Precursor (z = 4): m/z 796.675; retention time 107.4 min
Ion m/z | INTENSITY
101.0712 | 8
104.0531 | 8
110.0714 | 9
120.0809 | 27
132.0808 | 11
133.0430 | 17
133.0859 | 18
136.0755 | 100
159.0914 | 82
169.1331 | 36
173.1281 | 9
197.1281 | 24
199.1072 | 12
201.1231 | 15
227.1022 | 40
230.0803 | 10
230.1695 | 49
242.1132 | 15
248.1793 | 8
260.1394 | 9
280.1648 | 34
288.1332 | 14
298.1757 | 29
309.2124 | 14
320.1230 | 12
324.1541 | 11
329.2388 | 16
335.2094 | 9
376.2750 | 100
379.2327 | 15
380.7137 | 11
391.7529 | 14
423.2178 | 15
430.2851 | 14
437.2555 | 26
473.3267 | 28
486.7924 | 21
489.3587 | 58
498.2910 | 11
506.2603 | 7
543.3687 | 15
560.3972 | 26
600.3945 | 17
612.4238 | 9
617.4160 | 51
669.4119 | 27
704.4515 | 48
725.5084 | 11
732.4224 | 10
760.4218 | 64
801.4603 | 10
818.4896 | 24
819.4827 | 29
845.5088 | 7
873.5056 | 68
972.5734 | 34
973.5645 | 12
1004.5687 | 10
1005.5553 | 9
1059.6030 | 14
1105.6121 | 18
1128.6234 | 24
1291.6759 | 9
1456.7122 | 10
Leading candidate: [TMT6plex]-VTLGC[Carbamidomethyl]LVSSYM[Oxidation]PEPVTVTWNSGALK[TMT6plex] (likely); or [TMT6plex]-VTLGC[Carbamidomethyl]LVSSYMP[Oxidation]EPVTVTWNSGALK[TMT6plex] (unlikely); or [TMT6plex]-VTLGC[Carbamidomethyl]LVSSYMPEP[Oxidation]VTVTWNSGALK[TMT6plex] (unlikely)
Too few site-determining ions to place the modification firmly.
Observed mass: 3182.671 Da
Assignments, assuming the first: 136.0755: immonium Y, 376.2750: y1, 159.0914: immonium W, 873.5056: b6, 760.4218: b5, 489.3587: y2, 617.4160: y4, 230.1695: cleaved tag, 704.4515: y5, 227.1022: PE internal, 169.1331: PV-CO internal, 972.5734: b7, 280.1648: PVT-H2O internal, 298.1757: PVT internal, 560.3972: y3, 818.4896: y6, 1128.6234: b9-H2O, 197.1281: PV internal, 1105.6121: y8, 600.3945: b4, 133.0430: immonium C(cam), 329.2388: b1, 201.1231: VT internal, 543.3687: b3, 1059.6030: b8, 309.2124: y4^2, 430.2851: b2, 288.1332: TW internal, 199.1072: PE-CO internal, 498.2910: PVTVT internal, 324.1541: PEP internal, 1004.5687: y7, 801.4603: y6-NH3, 732.4224: a5, 173.1281: VT-CO internal, 260.1394: TW-CO internal, 1291.6759: b10-H2O, 104.0531: immonium M, 845.5088: a6

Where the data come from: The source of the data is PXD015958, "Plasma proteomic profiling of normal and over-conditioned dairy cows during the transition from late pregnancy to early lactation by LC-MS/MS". The sample comes from Bos taurus. Digestion was done with trypsin. Source instrument: Q Exactive Plus.